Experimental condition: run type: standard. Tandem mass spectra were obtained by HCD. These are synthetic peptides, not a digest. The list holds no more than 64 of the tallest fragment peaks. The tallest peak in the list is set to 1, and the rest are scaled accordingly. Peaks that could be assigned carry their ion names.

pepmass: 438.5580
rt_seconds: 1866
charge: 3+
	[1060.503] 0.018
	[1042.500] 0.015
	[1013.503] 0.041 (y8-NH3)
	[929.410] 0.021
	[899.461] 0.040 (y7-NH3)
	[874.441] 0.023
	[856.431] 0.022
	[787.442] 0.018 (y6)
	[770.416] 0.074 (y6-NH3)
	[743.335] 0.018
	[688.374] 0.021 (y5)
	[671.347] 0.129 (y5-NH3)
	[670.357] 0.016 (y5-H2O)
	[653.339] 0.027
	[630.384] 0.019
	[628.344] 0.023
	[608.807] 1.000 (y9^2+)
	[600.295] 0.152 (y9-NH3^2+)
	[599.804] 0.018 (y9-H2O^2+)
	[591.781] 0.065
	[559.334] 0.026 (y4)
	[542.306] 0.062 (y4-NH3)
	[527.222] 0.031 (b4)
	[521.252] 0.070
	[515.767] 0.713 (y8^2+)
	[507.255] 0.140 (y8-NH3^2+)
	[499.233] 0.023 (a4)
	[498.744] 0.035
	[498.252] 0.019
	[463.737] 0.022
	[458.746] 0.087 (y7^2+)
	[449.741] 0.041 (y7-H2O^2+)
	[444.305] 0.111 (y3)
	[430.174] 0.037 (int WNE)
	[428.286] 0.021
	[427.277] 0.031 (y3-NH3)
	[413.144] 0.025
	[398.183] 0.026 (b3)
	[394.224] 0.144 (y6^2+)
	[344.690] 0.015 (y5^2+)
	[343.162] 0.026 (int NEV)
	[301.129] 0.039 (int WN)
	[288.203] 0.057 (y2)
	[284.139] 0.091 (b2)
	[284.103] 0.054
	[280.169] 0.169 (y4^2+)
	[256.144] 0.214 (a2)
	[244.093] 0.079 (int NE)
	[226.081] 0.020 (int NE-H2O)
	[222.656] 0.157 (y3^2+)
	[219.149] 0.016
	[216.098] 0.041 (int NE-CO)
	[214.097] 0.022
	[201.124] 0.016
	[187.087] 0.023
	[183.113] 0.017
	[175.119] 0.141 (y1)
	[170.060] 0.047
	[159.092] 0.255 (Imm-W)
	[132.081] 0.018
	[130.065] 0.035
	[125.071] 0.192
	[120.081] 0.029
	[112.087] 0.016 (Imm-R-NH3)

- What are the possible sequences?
  1) PWNEVEDRLR	99%